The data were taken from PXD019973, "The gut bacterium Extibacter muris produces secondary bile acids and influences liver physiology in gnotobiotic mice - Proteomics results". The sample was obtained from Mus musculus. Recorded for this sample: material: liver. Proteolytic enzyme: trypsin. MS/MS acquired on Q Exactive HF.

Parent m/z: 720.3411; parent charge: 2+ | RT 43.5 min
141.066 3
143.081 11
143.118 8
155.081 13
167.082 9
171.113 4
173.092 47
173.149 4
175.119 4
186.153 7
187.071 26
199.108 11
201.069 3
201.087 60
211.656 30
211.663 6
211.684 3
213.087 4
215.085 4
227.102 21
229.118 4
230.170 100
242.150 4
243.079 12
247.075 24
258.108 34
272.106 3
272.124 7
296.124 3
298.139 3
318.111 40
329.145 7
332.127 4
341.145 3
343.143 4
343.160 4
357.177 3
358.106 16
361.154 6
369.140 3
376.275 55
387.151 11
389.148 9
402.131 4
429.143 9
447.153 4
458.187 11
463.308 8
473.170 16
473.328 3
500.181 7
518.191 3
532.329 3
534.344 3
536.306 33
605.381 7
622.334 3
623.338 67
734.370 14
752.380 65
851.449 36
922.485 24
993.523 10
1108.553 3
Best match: AEMDAAVESC(+57.02)K(+229.16) [confident]
Mods: carbamidomethylation on C10 and a TMT 6/10/11-plex tag on K11
Mass error: +2.9 ppm
Source protein: Methylmalonate-semialdehyde/malonate-semialdehyde dehydrogenase [acylating], mitochondrial (Aldh6a1, Q9EQ20)
Species: Mus musculus
Measured neutral mass: 1438.668 Da
Residues whose order the peaks leave open: A1-E2
Peak assignments: y1 +K(+229.16) (376.275); y2 +C(+57.02) (536.306); y3 +S (623.338); y4 +E (752.380); y5 +V (851.449); y6 +A (922.485); y7 +A (993.523); y8 +D (1108.553); b2 +AE (201.087); b3 +M (332.127); b4 +D (447.153); b5 +A (518.191); y4-H2O (734.370); b4-H2O (429.143); b5-H2O (500.181); a2 (173.092); int. AA (143.081); int. AV-CO (143.118); int. AV (171.113); int. DA (187.071); int. VE (229.118); int. AAV (242.150); int. MD (247.075); int. DAA (258.108); int. MDA (318.111); int. DAAV (357.177); int. MDAA (389.148); tag ion (230.170)